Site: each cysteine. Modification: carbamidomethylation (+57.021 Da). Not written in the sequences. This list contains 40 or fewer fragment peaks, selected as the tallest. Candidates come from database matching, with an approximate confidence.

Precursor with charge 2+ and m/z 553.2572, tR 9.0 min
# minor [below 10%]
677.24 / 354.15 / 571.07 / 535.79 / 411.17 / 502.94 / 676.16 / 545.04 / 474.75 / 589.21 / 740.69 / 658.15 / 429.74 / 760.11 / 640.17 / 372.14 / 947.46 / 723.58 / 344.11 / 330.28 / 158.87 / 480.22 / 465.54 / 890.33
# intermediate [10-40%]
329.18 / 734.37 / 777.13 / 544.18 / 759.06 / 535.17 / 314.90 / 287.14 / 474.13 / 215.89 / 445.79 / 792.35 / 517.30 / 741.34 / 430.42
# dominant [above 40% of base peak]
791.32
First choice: TGGVGGCSTPGR (prob. 99%)
PTMs: only the fixed ones | Elemental formula: C42H72N16O17S | Intensity explained: 81% | Cleavages seen: 9 of 11 | Taxon: Akkermansia muciniphila | Observed mass: 1104.500 Da | Order taken from the database: P10-R12
Peak identities: {"b2": 158.87, "b3": 215.89, "a4": 287.14, "b4": 314.90, "y3": 329.18, "a5": 344.11, "b5-H2O": 354.15, "b5": 372.14, "b6-H2O": 411.17, "y4": 430.42, "y9(2+)": 445.79, "y10(2+)": 474.13, "y11(2+)": 502.94, "y5": 517.30, "precursor-H2O(2+)": 544.18, "b7-H2O": 571.07, "b7": 589.21, "b8-H2O": 658.15, "b8": 676.16, "y6": 677.24, "y7": 734.37, "b9": 777.13, "y8": 791.32, "y8 isotope": 792.35, "y9": 890.33, "y10": 947.46}

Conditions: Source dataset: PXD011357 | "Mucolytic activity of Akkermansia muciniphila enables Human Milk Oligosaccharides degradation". Sample origin: Akkermansia muciniphila ATCC BAA-835. Conditions of this sample: strain: Muc T (ATCC BAA-835); material: cells; genotype: wild type; medium: basal medium with 0.5% purified mucin; time: 15 h. Protease used: trypsin. The mass spectrometer used was LTQ Orbitrap, with CID as the fragmentation method. Low-resolution MS/MS; allow 0.5 m/z on fragment masses.